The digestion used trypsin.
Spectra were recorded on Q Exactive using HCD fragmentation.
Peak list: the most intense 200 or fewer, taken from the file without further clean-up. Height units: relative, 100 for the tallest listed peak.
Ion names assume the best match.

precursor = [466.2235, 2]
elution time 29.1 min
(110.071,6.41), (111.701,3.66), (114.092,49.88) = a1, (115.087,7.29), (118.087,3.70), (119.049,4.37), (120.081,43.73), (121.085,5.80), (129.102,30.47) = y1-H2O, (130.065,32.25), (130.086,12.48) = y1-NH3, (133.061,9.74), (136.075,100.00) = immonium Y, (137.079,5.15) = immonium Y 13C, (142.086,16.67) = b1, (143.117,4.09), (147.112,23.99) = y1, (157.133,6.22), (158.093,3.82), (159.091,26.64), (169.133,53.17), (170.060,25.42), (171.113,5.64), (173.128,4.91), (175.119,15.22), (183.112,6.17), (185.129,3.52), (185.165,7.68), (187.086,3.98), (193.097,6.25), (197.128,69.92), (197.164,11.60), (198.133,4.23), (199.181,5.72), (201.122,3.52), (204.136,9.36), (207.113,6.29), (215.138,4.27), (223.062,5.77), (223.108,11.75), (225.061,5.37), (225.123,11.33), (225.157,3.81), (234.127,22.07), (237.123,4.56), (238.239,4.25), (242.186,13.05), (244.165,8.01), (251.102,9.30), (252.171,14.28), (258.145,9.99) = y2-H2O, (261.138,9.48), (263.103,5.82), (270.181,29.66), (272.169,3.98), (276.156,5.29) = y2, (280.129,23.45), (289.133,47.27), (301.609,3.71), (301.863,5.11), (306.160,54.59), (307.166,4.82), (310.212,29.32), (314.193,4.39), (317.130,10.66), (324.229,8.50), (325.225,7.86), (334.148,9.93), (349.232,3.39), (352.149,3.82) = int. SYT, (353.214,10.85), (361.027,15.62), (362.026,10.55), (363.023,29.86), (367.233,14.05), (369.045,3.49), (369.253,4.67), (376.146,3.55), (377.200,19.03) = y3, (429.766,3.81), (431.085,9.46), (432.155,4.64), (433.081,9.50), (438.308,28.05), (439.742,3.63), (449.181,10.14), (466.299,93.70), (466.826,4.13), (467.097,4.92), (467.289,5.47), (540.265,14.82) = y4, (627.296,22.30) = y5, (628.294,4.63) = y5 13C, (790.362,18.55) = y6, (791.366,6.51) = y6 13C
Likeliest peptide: (+42.01)-VYSYTEK
Reliability: very strong, 99%
Other possibilities: -
Modified residues: acetylation on the N-terminus
Formula: C43H62N8O15
Intensity explained: 25%
Cleavages seen: 6 of 6
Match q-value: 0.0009
Precursor neutral mass: 930.432 Da
Order taken from the database: none